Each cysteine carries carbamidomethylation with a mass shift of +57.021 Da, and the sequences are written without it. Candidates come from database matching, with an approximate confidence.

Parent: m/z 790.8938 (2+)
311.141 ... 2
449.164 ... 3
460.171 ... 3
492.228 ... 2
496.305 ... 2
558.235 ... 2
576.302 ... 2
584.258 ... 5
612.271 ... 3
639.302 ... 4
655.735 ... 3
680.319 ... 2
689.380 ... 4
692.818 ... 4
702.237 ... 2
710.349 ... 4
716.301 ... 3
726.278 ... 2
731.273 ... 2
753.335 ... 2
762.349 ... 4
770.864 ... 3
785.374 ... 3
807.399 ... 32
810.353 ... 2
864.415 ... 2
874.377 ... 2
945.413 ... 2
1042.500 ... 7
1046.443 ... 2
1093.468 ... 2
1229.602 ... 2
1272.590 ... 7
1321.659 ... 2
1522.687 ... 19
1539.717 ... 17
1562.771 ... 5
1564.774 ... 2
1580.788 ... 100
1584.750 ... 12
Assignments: {"y(5)": 576.302, "y(6)": 689.380, "y(11)-NH3": 1272.590, "b(7)-H2O": 874.377, "parent": 1580.788}
Possible sequences:
* YKNEDEIISQVDK [0.60]
Neutral mass: 1579.773 Da

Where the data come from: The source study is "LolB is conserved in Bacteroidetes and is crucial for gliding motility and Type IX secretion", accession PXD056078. The sample was sourced from Flavobacterium johnsoniae. Peptides were generated by digestion with trypsin. The peptides were measured on timsTOF Pro.